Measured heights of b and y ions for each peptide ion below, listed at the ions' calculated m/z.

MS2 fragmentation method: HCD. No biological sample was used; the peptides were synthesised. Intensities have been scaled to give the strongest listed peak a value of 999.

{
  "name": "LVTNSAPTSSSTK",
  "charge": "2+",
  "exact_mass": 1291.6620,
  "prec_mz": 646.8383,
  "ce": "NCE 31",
  "peak_list": [
  {"Mz": 147.113, "ab": 54, "ann": "y1"},
  {"Mz": 213.160, "ab": 436, "ann": "b2"},
  {"Mz": 314.207, "ab": 96, "ann": "b3"},
  {"Mz": 335.193, "ab": 37, "ann": "y3"},
  {"Mz": 354.182, "ab": 50, "ann": "y7++"},
  {"Mz": 509.257, "ab": 59, "ann": "y5"},
  {"Mz": 515.282, "ab": 62, "ann": "b5"},
  {"Mz": 540.762, "ab": 116, "ann": "y11++"},
  {"Mz": 586.320, "ab": 40, "ann": "b6"},
  {"Mz": 590.296, "ab": 66, "ann": "y12++"},
  {"Mz": 707.357, "ab": 999, "ann": "y7"},
  {"Mz": 778.394, "ab": 292, "ann": "y8"},
  {"Mz": 865.426, "ab": 430, "ann": "y9"},
  {"Mz": 979.469, "ab": 253, "ann": "y10"},
  {"Mz": 1080.517, "ab": 743, "ann": "y11"}
]
}

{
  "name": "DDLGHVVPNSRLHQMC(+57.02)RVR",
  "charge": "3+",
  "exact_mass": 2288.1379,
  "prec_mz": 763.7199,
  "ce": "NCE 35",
  "peak_list": [
  {"Mz": 175.119, "ab": 981, "ann": "y1"},
  {"Mz": 231.061, "ab": 168, "ann": "b2"},
  {"Mz": 274.187, "ab": 76, "ann": "y2"},
  {"Mz": 344.145, "ab": 49, "ann": "b3"},
  {"Mz": 401.167, "ab": 57, "ann": "b4"},
  {"Mz": 538.226, "ab": 699, "ann": "b5"},
  {"Mz": 550.284, "ab": 76, "ann": "y8++"},
  {"Mz": 637.294, "ab": 431, "ann": "b6"},
  {"Mz": 652.341, "ab": 98, "ann": "b12++"},
  {"Mz": 728.872, "ab": 45, "ann": "y11++"},
  {"Mz": 736.362, "ab": 509, "ann": "b7"},
  {"Mz": 777.399, "ab": 999, "ann": "y12++"},
  {"Mz": 826.933, "ab": 642, "ann": "y13++"},
  {"Mz": 876.467, "ab": 610, "ann": "y14++"},
  {"Mz": 944.997, "ab": 97, "ann": "y15++"},
  {"Mz": 973.507, "ab": 143, "ann": "y16++"},
  {"Mz": 1099.561, "ab": 122, "ann": "y8"}
]
}

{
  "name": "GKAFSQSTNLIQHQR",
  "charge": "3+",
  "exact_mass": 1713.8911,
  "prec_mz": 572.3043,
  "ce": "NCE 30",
  "peak_list": [
  {"Mz": 175.119, "ab": 243, "ann": "y1"},
  {"Mz": 186.124, "ab": 499, "ann": "b2"},
  {"Mz": 257.161, "ab": 160, "ann": "b3"},
  {"Mz": 303.178, "ab": 239, "ann": "y2"},
  {"Mz": 341.193, "ab": 273, "ann": "y5++"},
  {"Mz": 404.229, "ab": 101, "ann": "b4"},
  {"Mz": 440.236, "ab": 341, "ann": "y3"},
  {"Mz": 491.261, "ab": 104, "ann": "b5"},
  {"Mz": 548.797, "ab": 127, "ann": "y9++"},
  {"Mz": 568.295, "ab": 999, "ann": "y4"},
  {"Mz": 638.338, "ab": 132, "ann": "b12++"},
  {"Mz": 656.342, "ab": 420, "ann": "y11++"},
  {"Mz": 681.379, "ab": 389, "ann": "y5"},
  {"Mz": 729.876, "ab": 493, "ann": "y12++"},
  {"Mz": 765.395, "ab": 822, "ann": "y13++"},
  {"Mz": 908.506, "ab": 167, "ann": "y7"},
  {"Mz": 921.442, "ab": 191, "ann": "b9"},
  {"Mz": 1034.526, "ab": 228, "ann": "b10"}
]
}

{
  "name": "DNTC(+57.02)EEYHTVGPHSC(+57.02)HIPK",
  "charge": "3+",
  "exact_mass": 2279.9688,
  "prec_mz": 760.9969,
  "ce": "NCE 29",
  "peak_list": [
  {"Mz": 147.113, "ab": 187, "ann": "y1"},
  {"Mz": 230.077, "ab": 298, "ann": "b2"},
  {"Mz": 244.166, "ab": 999, "ann": "y2"},
  {"Mz": 331.125, "ab": 120, "ann": "b3"},
  {"Mz": 357.250, "ab": 56, "ann": "y3"},
  {"Mz": 488.245, "ab": 37, "ann": "y8++"},
  {"Mz": 516.756, "ab": 105, "ann": "y9++"},
  {"Mz": 616.814, "ab": 43, "ann": "y11++"},
  {"Mz": 685.343, "ab": 155, "ann": "y12++"},
  {"Mz": 766.875, "ab": 163, "ann": "y13++"},
  {"Mz": 831.396, "ab": 107, "ann": "y14++"},
  {"Mz": 895.918, "ab": 234, "ann": "y15++"},
  {"Mz": 962.870, "ab": 150, "ann": "b16++"},
  {"Mz": 975.933, "ab": 262, "ann": "y16++"},
  {"Mz": 1019.413, "ab": 99, "ann": "b17++"},
  {"Mz": 1026.457, "ab": 193, "ann": "y17++"},
  {"Mz": 1032.504, "ab": 105, "ann": "y9"}
]
}

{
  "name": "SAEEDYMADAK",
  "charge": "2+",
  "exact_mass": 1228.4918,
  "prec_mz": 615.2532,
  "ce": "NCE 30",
  "peak_list": [
  {"Mz": 147.113, "ab": 209, "ann": "y1"},
  {"Mz": 159.076, "ab": 999, "ann": "b2"},
  {"Mz": 218.150, "ab": 381, "ann": "y2"},
  {"Mz": 268.131, "ab": 30, "ann": "y5++"},
  {"Mz": 288.119, "ab": 371, "ann": "b3"},
  {"Mz": 333.177, "ab": 290, "ann": "y3"},
  {"Mz": 349.663, "ab": 32, "ann": "y6++"},
  {"Mz": 404.214, "ab": 529, "ann": "y4"},
  {"Mz": 417.162, "ab": 79, "ann": "b4"},
  {"Mz": 532.189, "ab": 46, "ann": "b5"},
  {"Mz": 535.254, "ab": 621, "ann": "y5"},
  {"Mz": 571.737, "ab": 36, "ann": "y10++"},
  {"Mz": 698.318, "ab": 540, "ann": "y6"},
  {"Mz": 813.345, "ab": 741, "ann": "y7"},
  {"Mz": 942.387, "ab": 878, "ann": "y8"},
  {"Mz": 1071.430, "ab": 631, "ann": "y9"}
]
}

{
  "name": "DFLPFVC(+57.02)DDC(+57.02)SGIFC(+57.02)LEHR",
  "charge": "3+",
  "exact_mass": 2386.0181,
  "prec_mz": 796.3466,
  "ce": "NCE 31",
  "peak_list": [
  {"Mz": 175.119, "ab": 197, "ann": "y1"},
  {"Mz": 263.103, "ab": 858, "ann": "b2"},
  {"Mz": 312.178, "ab": 123, "ann": "y2"},
  {"Mz": 376.187, "ab": 96, "ann": "b3"},
  {"Mz": 431.205, "ab": 165, "ann": "y6++"},
  {"Mz": 441.220, "ab": 84, "ann": "y3"},
  {"Mz": 554.305, "ab": 62, "ann": "y4"},
  {"Mz": 697.303, "ab": 122, "ann": "y11++"},
  {"Mz": 714.335, "ab": 179, "ann": "y5"},
  {"Mz": 834.832, "ab": 390, "ann": "y13++"},
  {"Mz": 861.404, "ab": 290, "ann": "y6"},
  {"Mz": 884.366, "ab": 344, "ann": "y14++"},
  {"Mz": 957.900, "ab": 122, "ann": "y15++"},
  {"Mz": 1006.427, "ab": 999, "ann": "y16++"},
  {"Mz": 1031.509, "ab": 69, "ann": "y8"},
  {"Mz": 1118.541, "ab": 87, "ann": "y9"},
  {"Mz": 1278.572, "ab": 143, "ann": "y10"},
  {"Mz": 1393.599, "ab": 108, "ann": "y11"}
]
}

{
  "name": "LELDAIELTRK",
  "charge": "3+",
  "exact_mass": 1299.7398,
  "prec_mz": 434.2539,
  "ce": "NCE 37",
  "peak_list": [
  {"Mz": 147.113, "ab": 39, "ann": "y1"},
  {"Mz": 202.634, "ab": 5, "ann": "y3++"},
  {"Mz": 243.134, "ab": 465, "ann": "b2"},
  {"Mz": 259.176, "ab": 25, "ann": "y4++"},
  {"Mz": 303.214, "ab": 76, "ann": "y2"},
  {"Mz": 323.698, "ab": 22, "ann": "y5++"},
  {"Mz": 356.218, "ab": 32, "ann": "b3"},
  {"Mz": 380.240, "ab": 74, "ann": "y6++"},
  {"Mz": 404.262, "ab": 274, "ann": "y3"},
  {"Mz": 415.758, "ab": 49, "ann": "y7++"},
  {"Mz": 471.245, "ab": 37, "ann": "b4"},
  {"Mz": 473.272, "ab": 42, "ann": "y8++"},
  {"Mz": 517.346, "ab": 555, "ann": "y4"},
  {"Mz": 529.814, "ab": 16, "ann": "y9++"},
  {"Mz": 542.282, "ab": 38, "ann": "b5"},
  {"Mz": 594.335, "ab": 9, "ann": "y10++"},
  {"Mz": 646.388, "ab": 999, "ann": "y5"},
  {"Mz": 655.366, "ab": 2, "ann": "b6"},
  {"Mz": 759.472, "ab": 281, "ann": "y6"},
  {"Mz": 830.509, "ab": 250, "ann": "y7"},
  {"Mz": 945.536, "ab": 264, "ann": "y8"},
  {"Mz": 1058.620, "ab": 4, "ann": "y9"}
]
}

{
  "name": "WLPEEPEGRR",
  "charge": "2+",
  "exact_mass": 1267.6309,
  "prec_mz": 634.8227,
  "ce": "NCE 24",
  "peak_list": [
  {"Mz": 175.119, "ab": 112, "ann": "y1"},
  {"Mz": 300.171, "ab": 77, "ann": "b2"},
  {"Mz": 307.672, "ab": 18, "ann": "y5++"},
  {"Mz": 372.193, "ab": 51, "ann": "y6++"},
  {"Mz": 388.242, "ab": 34, "ann": "y3"},
  {"Mz": 485.241, "ab": 999, "ann": "y8++"},
  {"Mz": 526.266, "ab": 27, "ann": "b4"},
  {"Mz": 541.783, "ab": 72, "ann": "y9++"},
  {"Mz": 614.337, "ab": 126, "ann": "y5"},
  {"Mz": 655.309, "ab": 49, "ann": "b5"},
  {"Mz": 743.379, "ab": 37, "ann": "y6"},
  {"Mz": 969.475, "ab": 206, "ann": "y8"},
  {"Mz": 1094.526, "ab": 25, "ann": "b9"}
]
}